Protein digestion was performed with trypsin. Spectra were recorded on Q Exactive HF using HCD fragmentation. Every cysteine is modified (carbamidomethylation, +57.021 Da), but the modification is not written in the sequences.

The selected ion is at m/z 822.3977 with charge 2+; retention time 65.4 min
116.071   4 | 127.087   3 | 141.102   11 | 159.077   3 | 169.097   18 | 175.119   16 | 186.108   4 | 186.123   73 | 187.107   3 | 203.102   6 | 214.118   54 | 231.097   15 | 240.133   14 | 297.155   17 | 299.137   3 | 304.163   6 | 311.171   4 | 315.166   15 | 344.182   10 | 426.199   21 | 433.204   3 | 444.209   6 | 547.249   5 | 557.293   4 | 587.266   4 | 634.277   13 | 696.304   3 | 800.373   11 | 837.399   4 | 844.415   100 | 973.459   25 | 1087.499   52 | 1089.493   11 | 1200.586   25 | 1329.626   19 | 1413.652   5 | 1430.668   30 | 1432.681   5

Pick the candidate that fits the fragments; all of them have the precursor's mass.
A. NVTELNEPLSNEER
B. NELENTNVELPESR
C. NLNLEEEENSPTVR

Choose A, NVTELNEPLSNEER.

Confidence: 0.99
Annotated peaks:
mz,ion
175.12,y1
186.12,a2
203.10,internal TE-CO
214.12,b2
231.10,internal TE
297.16,b3-H2O
304.16,y2
315.17,b3
344.18,internal TEL
426.20,b4-H2O
433.20,y3
444.21,b4
547.25,y4
557.29,b5
634.28,y5
800.37,b7
844.42,y7
973.46,y8
1087.50,y9
1200.59,y10
1329.63,y11
1413.65,y12-NH3
1430.67,y12